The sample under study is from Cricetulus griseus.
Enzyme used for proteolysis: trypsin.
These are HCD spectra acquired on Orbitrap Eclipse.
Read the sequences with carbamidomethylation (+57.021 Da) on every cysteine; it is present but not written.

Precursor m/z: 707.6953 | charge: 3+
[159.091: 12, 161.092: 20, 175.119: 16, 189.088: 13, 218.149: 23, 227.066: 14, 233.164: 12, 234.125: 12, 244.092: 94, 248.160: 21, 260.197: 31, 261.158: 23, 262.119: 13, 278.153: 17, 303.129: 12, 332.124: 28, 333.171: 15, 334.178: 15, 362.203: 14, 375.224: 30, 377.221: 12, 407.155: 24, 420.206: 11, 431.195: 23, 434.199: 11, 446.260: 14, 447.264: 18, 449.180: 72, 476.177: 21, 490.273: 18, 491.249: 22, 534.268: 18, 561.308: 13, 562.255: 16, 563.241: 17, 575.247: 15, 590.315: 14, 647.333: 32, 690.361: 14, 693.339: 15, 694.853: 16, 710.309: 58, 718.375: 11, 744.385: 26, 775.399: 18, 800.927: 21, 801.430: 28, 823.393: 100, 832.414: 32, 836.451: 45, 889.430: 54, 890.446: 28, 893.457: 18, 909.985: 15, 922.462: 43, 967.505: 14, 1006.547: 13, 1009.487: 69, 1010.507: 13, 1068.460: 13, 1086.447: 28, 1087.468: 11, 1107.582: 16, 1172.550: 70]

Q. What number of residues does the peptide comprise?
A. Length: 21 residues.

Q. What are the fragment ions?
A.
248.160: y2+ +TK
420.206: y4+ +GD
693.339: y7+ +SSV
893.457: y9+ +SL
1006.547: y10+ +L
1107.582: y11+ +T
694.853: y14++ +GSH
744.385: y15++ +V
800.927: y16++ +L
836.451: y17++ +A
909.985: y18++ +F
1010.507: y20++ +SN
189.088: b2+ +TS
303.129: b3+ +N
161.092: a2+
801.430: y16++ 13C

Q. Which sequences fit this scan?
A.
#1 TSNFALVGSHTLSLSSVGDTK | 0.99
Probable second peptide in the scan: DQYSVIFESGDR, charge 2, m/z 708.32; its peaks: y1+ 175.119, b2+ 244.092, b3+ 407.155, y4+ 434.199, y5+ 563.241, y6+ 710.309, y7+ 823.393, y8+ 922.462, y9+ 1009.487, y10+ 1172.550